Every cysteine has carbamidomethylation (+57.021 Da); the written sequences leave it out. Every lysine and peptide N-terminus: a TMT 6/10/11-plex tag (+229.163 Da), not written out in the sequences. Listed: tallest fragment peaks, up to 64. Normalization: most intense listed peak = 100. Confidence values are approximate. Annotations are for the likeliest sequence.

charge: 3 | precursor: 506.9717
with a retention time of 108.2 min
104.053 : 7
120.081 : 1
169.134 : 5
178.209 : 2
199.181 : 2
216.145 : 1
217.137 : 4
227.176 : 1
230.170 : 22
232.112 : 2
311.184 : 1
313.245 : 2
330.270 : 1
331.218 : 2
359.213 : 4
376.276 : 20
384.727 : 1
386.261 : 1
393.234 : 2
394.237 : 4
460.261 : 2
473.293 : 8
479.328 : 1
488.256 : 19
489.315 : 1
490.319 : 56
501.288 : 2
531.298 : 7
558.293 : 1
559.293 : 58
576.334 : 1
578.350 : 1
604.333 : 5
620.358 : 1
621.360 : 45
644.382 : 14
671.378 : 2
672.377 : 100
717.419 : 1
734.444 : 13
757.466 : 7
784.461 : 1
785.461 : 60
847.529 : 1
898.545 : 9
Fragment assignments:
M immonium	104.053
int. LL-CO	199.181
int. LL	227.176
cleaved tag	230.170
y3++	311.184
a1	331.218
b1	359.213
y1	376.276
a2	460.261
y2-NH3	473.293
b2	488.256
y2	490.319
a3	531.298
b3	559.293
y3-NH3	604.333
y3	621.360
a4	644.382
b4	672.377
y4-NH3	717.419
y4	734.444
a5	757.466
b5	785.461
y5	847.529
b6	898.545
Ranked matches:
1. EEALLLMNK (confidence 99%)
Elemental formula: C62[13C]8H121N13[15N]2O19S; Explained intensity: 92%; Bonds covered: 8 of 8; Source protein: Pantetheinase (VNN1, A0ABI7XC02); Observed mass: 1517.893 Da; Order not shown by the fragments: none

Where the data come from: This sample is of Felis catus origin. Peptides were produced with trypsin as the protease. Instrument | Orbitrap Fusion Lumos.